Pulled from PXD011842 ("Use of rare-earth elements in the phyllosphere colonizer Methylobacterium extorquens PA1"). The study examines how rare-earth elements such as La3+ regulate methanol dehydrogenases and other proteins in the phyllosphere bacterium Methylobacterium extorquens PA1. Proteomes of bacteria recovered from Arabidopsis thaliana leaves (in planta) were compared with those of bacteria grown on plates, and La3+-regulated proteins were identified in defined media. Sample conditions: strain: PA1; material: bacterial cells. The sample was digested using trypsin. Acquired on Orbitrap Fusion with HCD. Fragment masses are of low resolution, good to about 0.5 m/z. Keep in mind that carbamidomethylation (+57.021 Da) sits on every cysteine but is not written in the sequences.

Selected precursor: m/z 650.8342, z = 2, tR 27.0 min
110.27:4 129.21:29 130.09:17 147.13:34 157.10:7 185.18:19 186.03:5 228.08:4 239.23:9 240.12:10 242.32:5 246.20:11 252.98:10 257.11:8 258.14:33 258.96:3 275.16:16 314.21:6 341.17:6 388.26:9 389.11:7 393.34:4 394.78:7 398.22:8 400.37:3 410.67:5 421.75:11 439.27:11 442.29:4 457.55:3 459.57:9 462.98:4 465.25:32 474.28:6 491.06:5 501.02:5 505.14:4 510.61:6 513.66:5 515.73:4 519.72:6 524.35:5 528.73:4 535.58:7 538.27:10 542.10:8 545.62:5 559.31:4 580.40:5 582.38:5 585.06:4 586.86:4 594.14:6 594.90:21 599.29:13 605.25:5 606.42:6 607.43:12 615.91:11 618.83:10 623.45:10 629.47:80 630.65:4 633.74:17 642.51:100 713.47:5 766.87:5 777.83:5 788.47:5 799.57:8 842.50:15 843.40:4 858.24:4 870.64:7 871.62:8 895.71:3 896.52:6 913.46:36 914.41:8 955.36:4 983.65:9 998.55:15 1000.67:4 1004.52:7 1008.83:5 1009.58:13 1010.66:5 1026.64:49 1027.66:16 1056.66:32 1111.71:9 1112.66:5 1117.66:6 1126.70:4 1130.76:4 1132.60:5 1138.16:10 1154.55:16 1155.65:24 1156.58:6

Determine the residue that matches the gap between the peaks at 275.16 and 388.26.
Spacing 113.10 -> leucine or isoleucine (L/I), residue mass 113.08.

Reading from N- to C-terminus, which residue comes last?
K (lysine).

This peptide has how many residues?
12 amino acid residues.

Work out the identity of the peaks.
  147.13 y1 +K
  275.16 y2 +Q
  388.26 y3 +L
  465.25 y8^2+
  257.11 b3 +[Carbamyl]-AAA
  599.29 b6 +DRA
  713.47 b7 +N
  842.50 b8 +E
  421.75 b8^2+
  913.46 b9 +A
  1026.64 b10 +L
  1154.55 b11 +Q
  258.14 y2-NH3
  442.29 y4-NH3
  239.23 b3-H2O
  240.12 b3-NH3
  1009.58 b10-NH3
  998.55 a10
  843.40 b8 isotope
  914.41 b9 isotope
  1010.66 b10-NH3 isotope
  1027.66 b10 isotope

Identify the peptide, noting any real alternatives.
[Carbamyl]-AAADRANEALQK 0.85

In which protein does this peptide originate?
Translation initiation factor 2 (KEC54_03975, A0AAX3WIZ5), residues 393 to 404 (shared; other genes: 1).

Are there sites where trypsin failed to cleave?
The number of missed sites is 1: after R5.

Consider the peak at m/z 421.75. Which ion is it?
m/z 421.75 is due to b8^2+, that is, the first 8 residues (AAADRANE), charge 2+.

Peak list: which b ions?
b3, b6, b7, b8, b9, b10 and b11.